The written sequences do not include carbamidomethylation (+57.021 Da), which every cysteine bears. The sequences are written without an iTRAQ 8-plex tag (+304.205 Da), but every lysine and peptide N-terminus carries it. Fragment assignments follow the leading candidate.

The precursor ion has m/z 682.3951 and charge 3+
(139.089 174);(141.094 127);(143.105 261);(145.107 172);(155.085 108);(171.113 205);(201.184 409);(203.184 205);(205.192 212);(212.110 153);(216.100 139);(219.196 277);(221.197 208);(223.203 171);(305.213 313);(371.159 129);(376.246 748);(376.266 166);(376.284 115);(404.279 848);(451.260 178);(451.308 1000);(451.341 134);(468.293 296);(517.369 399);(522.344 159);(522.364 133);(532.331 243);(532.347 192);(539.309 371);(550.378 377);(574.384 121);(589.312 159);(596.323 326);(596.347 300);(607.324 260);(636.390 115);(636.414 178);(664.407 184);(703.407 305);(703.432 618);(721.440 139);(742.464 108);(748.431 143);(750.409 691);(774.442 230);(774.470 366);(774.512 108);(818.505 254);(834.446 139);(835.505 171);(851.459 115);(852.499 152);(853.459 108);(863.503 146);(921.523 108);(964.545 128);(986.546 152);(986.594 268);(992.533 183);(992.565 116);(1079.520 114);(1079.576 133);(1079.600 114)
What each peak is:
- 305.21: intact tag
- 376.28: a1
- 404.28: b1
- 532.35: b2
- 742.46: b4
- 748.43: y11-H2O 2+
- 986.55: y6-H2O
What it could be: {"VQPLVEAQPNVDK": 0.40}
Neutral mass: 2044.163 Da

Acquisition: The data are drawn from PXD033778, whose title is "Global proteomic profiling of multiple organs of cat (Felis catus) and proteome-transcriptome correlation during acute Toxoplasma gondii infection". Biological source: Felis catus. Sample details: time: 7 days post-infection. Enzymatic digestion was performed using trypsin. Which instrument? TripleTOF 5600.